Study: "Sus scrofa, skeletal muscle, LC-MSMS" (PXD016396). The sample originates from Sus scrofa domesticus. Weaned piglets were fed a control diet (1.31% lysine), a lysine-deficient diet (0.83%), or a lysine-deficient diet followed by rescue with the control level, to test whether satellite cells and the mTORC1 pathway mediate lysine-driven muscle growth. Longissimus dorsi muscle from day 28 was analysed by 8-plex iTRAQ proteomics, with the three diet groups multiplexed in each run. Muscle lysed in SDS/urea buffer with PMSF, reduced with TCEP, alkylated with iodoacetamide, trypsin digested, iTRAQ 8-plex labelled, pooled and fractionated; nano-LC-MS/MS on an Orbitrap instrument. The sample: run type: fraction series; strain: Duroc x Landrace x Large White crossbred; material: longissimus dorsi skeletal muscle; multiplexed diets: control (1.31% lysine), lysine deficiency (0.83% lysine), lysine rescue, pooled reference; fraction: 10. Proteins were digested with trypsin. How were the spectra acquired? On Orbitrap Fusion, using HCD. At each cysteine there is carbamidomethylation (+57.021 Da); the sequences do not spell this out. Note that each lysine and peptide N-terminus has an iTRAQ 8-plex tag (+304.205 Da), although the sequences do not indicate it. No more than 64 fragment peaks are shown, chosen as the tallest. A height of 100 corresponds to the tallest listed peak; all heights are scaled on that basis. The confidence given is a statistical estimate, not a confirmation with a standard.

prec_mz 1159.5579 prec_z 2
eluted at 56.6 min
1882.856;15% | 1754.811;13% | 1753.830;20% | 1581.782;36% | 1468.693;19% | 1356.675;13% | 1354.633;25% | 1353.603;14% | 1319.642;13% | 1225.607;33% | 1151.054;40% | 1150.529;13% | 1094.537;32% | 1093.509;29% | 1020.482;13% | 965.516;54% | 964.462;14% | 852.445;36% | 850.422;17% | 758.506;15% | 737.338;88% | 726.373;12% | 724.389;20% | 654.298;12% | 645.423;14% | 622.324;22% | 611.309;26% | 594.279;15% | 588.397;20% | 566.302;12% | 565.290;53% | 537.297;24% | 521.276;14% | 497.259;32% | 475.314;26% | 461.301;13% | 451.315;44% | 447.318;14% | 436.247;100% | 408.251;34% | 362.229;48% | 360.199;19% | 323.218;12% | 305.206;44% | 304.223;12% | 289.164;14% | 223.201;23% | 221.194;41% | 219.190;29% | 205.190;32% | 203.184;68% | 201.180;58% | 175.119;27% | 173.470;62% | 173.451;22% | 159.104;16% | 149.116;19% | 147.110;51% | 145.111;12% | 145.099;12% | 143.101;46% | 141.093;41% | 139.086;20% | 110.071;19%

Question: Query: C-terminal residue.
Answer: The residue is arginine (R).

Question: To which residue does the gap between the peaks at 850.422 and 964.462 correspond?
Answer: The residue mass of asparagine (N) is 114.043, which matches the gap of 114.040.

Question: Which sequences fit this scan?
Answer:
1) MEGDLNEMEIQLNHANR: 99%

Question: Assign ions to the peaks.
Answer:
110.071  Imm-H
175.119  y1
289.164  y2
360.199  y3
408.251  a1
436.247  b1
497.259  y4
537.297  a2
565.290  b2
594.279  y5-NH3
611.309  y5
622.324  b3
724.389  y6
737.338  b4
850.422  b5
852.445  y7
964.462  b6
965.516  y8
1093.509  b7
1151.054  prec-NH3^2
1225.607  y10
1353.603  b9
1354.633  y11
1468.693  y12
1581.782  y13
1753.830  y15
1882.856  y16